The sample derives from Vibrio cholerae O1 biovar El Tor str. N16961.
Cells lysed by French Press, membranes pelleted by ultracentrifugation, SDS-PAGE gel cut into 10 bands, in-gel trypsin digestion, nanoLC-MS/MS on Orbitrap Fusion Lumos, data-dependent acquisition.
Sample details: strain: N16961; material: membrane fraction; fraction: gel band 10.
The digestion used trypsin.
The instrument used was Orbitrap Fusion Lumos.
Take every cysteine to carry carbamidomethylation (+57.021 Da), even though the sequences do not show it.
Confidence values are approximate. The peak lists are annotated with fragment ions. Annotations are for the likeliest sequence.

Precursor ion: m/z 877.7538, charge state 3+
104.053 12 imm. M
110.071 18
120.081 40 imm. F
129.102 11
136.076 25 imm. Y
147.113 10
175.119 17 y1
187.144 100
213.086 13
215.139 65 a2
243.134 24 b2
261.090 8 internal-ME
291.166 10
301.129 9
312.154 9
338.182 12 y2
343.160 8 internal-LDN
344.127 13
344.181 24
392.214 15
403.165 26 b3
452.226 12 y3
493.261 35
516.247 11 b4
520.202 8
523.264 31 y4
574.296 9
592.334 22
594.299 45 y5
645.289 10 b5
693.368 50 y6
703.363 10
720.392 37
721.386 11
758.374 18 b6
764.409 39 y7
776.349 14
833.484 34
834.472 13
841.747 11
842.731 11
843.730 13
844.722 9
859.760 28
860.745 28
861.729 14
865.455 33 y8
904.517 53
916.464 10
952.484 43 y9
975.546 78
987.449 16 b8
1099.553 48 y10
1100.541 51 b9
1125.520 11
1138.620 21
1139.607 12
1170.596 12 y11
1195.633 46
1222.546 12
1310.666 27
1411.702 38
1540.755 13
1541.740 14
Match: IECLELDNLMETAFSTAVAANYR
Posterior probability: 99%
Could also be: none in contention
Mods: only the fixed ones; Molecular formula: C113H179N29O39S2; Monoisotopic mass: 2630.2356 Da; Precursor error: +1.5 ppm; Explained intensity: 43%; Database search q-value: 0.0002; From protein: Succinate dehydrogenase flavoprotein subunit (VC_2089, Q9KQB1); Position in protein: 511-533; Species: Vibrio cholerae; Precursor neutral mass: 2630.240 Da
Further peaks fit a co-eluting peptide: TLETDGYAAIQVTTGSK/2 at m/z 877.94, with 147.113 [y1], 291.166 [y3], 344.181 [b3], 392.214 [y4], 493.261 [y5], 592.334 [y6], 720.392 [y7], 904.517 [y9], 975.546 [y10], 1195.633 [y12], 1310.666 [y13], 1411.702 [y14], 1540.755 [y15]